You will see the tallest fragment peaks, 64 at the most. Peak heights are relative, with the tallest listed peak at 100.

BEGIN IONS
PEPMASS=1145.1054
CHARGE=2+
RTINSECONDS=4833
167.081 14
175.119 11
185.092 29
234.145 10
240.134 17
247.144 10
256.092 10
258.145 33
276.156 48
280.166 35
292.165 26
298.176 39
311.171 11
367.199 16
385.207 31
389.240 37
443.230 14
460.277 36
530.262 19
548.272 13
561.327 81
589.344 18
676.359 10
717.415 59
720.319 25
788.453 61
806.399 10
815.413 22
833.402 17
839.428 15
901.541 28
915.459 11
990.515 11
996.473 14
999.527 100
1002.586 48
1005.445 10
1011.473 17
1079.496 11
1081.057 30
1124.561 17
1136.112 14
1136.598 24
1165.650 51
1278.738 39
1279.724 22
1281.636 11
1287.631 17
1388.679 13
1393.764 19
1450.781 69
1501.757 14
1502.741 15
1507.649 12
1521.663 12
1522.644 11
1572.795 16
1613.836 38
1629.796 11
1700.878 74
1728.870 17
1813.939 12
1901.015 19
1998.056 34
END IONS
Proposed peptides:
1) KYPSISYGDLYTLAGVTAIEK: 0.99
Modified residues: none
Elemental formula: C106H165N23O33
Calculated mass: 2288.1940 Da
Share of listed intensity explained: 83%
Bond coverage: 19 of 20
Protein: Cytochrome c peroxidase, mitochondrial (Esi_0009_0009, D8LTK5)
Species: Ectocarpus siliculosus
Measured neutral mass: 2288.196 Da
Residues whose order the peaks leave open: E20-K21
Fragment matches:
276.156  y2
389.240  y3
460.277  y4
561.327  y5
717.415  y7
788.453  y8
901.541  y9
1002.586  y10
1165.650  y11
1278.738  y12
1393.764  y13
1450.781  y14
1613.836  y15
1700.878  y16
1813.939  y17
1901.015  y18
1998.056  y19
999.527  y19 2+
1081.057  y20 2+
292.165  b2
589.344  b5
676.359  b6
839.428  b7
1011.473  b9
1124.561  b10
1287.631  b11
1388.679  b12
1501.757  b13
1572.795  b14
1629.796  b15
815.413  b15 2+
1728.870  b16
915.459  b17 2+
258.145  y2-H2O
990.515  y19-H2O 2+
806.399  b15-H2O 2+
1136.112  p-H2O 2+
1136.598  p-NH3 2+
167.081  int PS-H2O
185.092  int PS
280.166  int PSI-H2O
298.176  int PSI
385.207  int PSIS
548.272  int PSISY

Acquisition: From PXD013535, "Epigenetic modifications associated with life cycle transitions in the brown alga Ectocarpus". The origin of the sample is Ectocarpus siliculosus. Experimental condition: strain: Ec32; material: histones from isolated nuclei; extract: acid-extracted histones, SDS-PAGE gel band, protease digest. Peptides were generated by digestion with trypsin. The mass spectrometer used was Q Exactive HF-X, with HCD as the fragmentation method.